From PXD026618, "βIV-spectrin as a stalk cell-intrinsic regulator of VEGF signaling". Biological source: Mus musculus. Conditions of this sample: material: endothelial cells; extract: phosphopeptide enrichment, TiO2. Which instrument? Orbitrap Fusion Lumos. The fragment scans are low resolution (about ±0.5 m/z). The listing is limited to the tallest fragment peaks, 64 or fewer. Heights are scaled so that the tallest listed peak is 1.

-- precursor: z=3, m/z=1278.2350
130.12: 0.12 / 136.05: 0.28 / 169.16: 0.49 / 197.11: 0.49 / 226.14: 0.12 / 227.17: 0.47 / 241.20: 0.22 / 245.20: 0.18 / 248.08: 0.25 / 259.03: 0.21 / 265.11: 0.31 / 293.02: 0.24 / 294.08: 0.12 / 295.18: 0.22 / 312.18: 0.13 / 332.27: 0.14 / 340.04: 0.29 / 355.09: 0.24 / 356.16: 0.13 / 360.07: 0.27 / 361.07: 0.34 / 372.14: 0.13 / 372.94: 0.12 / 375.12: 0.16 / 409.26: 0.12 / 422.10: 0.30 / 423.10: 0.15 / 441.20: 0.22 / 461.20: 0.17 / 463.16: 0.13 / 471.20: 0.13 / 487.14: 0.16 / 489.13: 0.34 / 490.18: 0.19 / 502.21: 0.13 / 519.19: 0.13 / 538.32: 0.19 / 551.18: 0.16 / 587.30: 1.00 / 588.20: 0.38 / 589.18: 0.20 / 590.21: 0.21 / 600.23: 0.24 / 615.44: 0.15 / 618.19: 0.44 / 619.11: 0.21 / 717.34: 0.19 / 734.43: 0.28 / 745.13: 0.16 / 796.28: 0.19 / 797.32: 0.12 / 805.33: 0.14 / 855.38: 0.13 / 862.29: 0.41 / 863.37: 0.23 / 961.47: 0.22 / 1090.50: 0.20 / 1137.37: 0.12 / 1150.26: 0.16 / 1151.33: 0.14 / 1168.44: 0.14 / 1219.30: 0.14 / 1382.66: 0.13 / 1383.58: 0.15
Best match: S[+79.9663]PQGSVEEQDELEEPVYEEPVYEEVGAFPELTK, 0.95
Modified residues: phosphorylation on S1; Chemical formula: C166H247N36O66P; Error: +0.4 ppm; Matched intensity: 50%; Protein match: Arf-GAP with Rho-GAP domain, ANK repeat and PH domain-containing protein 3 (Arap3, Q8R5G7); Organism: Mus musculus; Observed mass: 3831.683 Da
Interpreted peaks:
130.12  y1-NH3
136.05  immonium Y
197.11  b3++
248.08  y2
265.11  b2
295.18  b3-H3PO4
361.07  y3
375.12  b3-H2O
422.10  a4
519.19  b5-H2O
538.32  b6-H3PO4
587.30  y5
588.20  y5 13C
618.19  b6-H2O
619.11  b6-H2O 13C
717.34  y6-NH3
734.43  y6
796.28  b8-H3PO4
797.32  b8-H3PO4 13C
805.33  y7
862.29  y8
863.37  y8 13C
961.47  y9
1090.50  y10
1137.37  b10
1168.44  b11-H3PO4
1382.66  y12